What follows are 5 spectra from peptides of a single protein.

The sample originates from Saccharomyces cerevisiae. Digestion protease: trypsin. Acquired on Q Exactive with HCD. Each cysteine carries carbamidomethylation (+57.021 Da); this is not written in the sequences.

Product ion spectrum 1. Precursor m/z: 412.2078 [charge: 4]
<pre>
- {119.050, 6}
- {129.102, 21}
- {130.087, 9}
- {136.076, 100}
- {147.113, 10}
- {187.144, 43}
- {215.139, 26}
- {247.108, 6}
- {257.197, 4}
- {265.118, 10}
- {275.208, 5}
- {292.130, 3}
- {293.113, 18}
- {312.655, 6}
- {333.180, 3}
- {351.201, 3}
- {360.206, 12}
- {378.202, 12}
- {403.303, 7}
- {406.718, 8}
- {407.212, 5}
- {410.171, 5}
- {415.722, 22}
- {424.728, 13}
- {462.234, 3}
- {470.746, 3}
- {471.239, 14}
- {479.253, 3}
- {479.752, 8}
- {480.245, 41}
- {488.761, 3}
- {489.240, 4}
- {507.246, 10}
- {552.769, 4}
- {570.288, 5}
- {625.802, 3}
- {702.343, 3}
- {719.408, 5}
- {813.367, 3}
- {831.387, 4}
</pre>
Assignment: TIYEYQESNDKKK
P(correct): 99%
Explained peaks:
- y(1), 147.113
- y(2), 275.208
- y(3), 403.303
- y(6), 719.408
- y(6)++, 360.206
- y(7)++, 424.728
- y(8)++, 488.761
- y(9)++, 570.288
- b(2), 215.139
- b(3), 378.202
- b(4), 507.246
- y(1)-H2O, 129.102
- y(1)-NH3, 130.087
- y(2)-H2O, 257.197
- y(6)-H2O++, 351.201
- y(7)-H2O++, 415.722
- y(8)-H2O++, 479.752
- y(8)-NH3++, 480.245
- y(10)-H2O++, 625.802
- b(4)-H2O, 489.240
- a(2), 187.144
- a(4), 479.253
- int(YE-CO), 265.118
- int(YQ), 292.130
- int(YE), 293.113
- imm(Y), 136.076

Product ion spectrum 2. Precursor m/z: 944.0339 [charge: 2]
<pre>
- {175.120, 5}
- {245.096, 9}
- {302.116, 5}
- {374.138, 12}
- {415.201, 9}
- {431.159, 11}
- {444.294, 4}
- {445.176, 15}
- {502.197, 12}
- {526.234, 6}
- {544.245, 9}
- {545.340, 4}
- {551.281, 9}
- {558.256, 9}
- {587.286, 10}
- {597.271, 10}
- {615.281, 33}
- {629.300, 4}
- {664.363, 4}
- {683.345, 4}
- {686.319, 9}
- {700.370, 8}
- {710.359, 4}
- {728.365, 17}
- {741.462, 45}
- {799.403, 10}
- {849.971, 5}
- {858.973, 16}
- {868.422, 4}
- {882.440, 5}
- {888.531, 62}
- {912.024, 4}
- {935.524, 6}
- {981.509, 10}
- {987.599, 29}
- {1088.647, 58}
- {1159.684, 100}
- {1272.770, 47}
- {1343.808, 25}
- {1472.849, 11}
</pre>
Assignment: IGPM(ox)EAIATVFPVTGLVR
P(correct): 90%
Explained peaks:
- y(1), 175.120
- y(4), 444.294
- y(5), 545.340
- y(7), 741.462
- y(8), 888.531
- y(9), 987.599
- y(10), 1088.647
- y(11), 1159.684
- y(12), 1272.770
- y(13), 1343.808
- y(14), 1472.849
- y(16)++, 858.973
- b(4), 415.201
- b(5), 544.245
- b(6), 615.281
- b(7), 728.365
- b(8), 799.403
- y(16)-H2O++, 849.971
- b(5)-H2O, 526.234
- b(6)-CH4SO, 551.281
- b(6)-H2O, 597.271
- b(7)-CH4SO, 664.363
- b(7)-H2O, 710.359
- b(9)-H2O, 882.440
- b(10)-CH4SO, 935.524
- b(10)-H2O, 981.509
- a(6), 587.286
- a(7), 700.370
- parent-CH4SO++, 912.024
- int(PM(ox)), 245.096
- int(GPM(ox)), 302.116
- int(PM(ox)E), 374.138
- int(GPM(ox)E), 431.159
- int(PM(ox)EA), 445.176
- int(PM(ox)EAI), 558.256
- int(PM(ox)EAIA), 629.300

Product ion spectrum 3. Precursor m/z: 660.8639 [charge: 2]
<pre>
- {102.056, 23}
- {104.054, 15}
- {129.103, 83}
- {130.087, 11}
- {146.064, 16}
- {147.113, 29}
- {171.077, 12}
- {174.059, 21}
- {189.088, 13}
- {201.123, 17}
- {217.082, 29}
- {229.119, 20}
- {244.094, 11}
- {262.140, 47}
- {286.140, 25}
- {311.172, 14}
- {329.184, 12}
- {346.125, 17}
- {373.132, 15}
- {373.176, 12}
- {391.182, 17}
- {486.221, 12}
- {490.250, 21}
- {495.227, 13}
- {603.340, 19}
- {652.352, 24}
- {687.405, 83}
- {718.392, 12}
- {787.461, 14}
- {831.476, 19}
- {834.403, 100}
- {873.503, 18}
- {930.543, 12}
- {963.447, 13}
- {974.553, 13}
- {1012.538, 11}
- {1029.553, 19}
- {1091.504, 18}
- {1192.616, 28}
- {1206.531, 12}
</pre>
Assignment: KYQNAIIVEDK
P(correct): 99%
Explained peaks:
- y(1), 147.113
- y(2), 262.140
- y(3), 391.182
- y(4), 490.250
- y(5), 603.340
- y(7), 787.461
- y(9), 1029.553
- y(10), 1192.616
- b(6), 718.392
- b(7), 831.476
- b(8), 930.543
- y(1)-H2O, 129.103
- y(1)-NH3, 130.087
- y(3)-H2O, 373.176
- y(9)-NH3, 1012.538
- parent-NH3++, 652.352
- imm(E), 102.056
Probably co-isolated: TDETSVPLTSAAK, charge 2, m/z 660.34; its peaks: b(2) 217.082, b(3) 346.125, y(7) 687.405, y(9) 873.503, y(10) 974.553

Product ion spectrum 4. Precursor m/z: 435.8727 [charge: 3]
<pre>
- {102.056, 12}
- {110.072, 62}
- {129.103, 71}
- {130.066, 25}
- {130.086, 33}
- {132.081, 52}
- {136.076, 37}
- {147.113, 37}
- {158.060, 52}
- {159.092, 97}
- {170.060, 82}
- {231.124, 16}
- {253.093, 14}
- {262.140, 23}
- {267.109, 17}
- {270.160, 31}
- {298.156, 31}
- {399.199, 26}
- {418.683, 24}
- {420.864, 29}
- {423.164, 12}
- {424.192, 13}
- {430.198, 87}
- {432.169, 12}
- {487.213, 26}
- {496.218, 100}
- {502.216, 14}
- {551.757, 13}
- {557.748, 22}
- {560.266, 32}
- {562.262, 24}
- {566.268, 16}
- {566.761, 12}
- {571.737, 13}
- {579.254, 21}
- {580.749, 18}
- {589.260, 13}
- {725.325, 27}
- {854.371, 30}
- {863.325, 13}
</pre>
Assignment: WKHEYYHDK
P(correct): 99%
Explained peaks:
- y(1), 147.113
- y(2), 262.140
- y(3), 399.199
- y(4), 562.262
- y(5), 725.325
- y(6), 854.371
- y(7)++, 496.218
- y(8)++, 560.266
- y(1)-H2O, 129.103
- y(1)-NH3, 130.086
- y(6)-H2O++, 418.683
- y(7)-H2O++, 487.213
- y(8)-NH3++, 551.757
- b(2)-NH3, 298.156
- b(8)-NH3++, 571.737
- parent-NH3+++, 430.198
- int(HD), 253.093
- int(HE), 267.109
- imm(E), 102.056
- imm(H), 110.072
- imm(Y), 136.076
- imm(W), 159.092

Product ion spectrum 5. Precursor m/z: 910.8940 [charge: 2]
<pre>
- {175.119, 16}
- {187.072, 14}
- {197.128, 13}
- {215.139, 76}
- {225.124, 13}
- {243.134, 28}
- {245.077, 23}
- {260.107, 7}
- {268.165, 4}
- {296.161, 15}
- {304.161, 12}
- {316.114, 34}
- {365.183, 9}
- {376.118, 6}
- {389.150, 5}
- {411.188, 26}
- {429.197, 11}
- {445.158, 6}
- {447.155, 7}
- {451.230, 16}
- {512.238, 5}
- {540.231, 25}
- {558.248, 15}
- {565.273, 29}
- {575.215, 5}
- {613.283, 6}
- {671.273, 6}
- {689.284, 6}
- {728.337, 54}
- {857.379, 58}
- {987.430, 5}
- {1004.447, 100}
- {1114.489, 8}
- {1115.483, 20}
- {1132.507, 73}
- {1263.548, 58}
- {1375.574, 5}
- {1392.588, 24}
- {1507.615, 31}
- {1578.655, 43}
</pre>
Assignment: EIADEMQFEYNFER
P(correct): 99%
Explained peaks:
- y(1), 175.119
- y(2), 304.161
- y(3), 451.230
- y(4), 565.273
- y(5), 728.337
- y(6), 857.379
- y(7), 1004.447
- y(8), 1132.507
- y(9), 1263.548
- y(10), 1392.588
- y(11), 1507.615
- y(12), 1578.655
- b(2), 243.134
- b(4), 429.197
- b(6), 689.284
- y(7)-NH3, 987.430
- y(8)-H2O, 1114.489
- y(8)-NH3, 1115.483
- y(10)-NH3, 1375.574
- b(2)-H2O, 225.124
- b(3)-H2O, 296.161
- b(4)-H2O, 411.188
- b(5)-H2O, 540.231
- b(6)-H2O, 671.273
- a(2), 215.139
- int(AD), 187.072
- int(DE), 245.077
- int(MQ), 260.107
- int(ADE), 316.114
- int(DEM), 376.118
- int(EMQ), 389.150
- int(ADEM), 447.155

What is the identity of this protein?
5'-3' exoribonuclease 1 (XRN1, P22147).